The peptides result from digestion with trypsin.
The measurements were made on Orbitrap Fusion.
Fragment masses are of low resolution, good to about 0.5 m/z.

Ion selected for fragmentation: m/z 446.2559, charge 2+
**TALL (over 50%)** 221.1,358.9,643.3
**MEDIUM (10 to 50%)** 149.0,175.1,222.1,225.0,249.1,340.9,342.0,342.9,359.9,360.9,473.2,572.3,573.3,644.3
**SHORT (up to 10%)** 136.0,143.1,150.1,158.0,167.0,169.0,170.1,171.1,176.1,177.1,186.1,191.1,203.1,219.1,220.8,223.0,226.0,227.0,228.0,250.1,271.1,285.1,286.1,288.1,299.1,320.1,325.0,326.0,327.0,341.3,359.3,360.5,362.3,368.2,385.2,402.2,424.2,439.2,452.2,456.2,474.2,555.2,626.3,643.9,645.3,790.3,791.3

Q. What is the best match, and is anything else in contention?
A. TFAVANLR
Probability correct: 0.99
Other possibilities: none in contention

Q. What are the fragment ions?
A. 158.0 (y1-NH3), 175.1 (y1), 221.1 (a2), 249.1 (b2), 271.1 (y2-NH3), 288.1 (y2), 320.1 (b3), 385.2 (y3-NH3), 402.2 (y3), 456.2 (y4-NH3), 473.2 (y4), 474.2 (y4 13C), 572.3 (y5), 573.3 (y5 13C), 626.3 (y6-NH3), 643.3 (y6), 790.3 (y7), 791.3 (y7 13C)

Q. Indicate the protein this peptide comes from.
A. Uncharacterized protein (Tery_0655, Q118I0), residues 132 to 139.

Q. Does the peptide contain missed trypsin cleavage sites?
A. No missed sites.

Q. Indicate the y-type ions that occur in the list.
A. y1, y2, y3, y4, y5, y6 and y7.

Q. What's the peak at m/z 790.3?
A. The peak at m/z 790.3 comes from y7, that is, the last 7 residues (FAVANLR), charge 1+.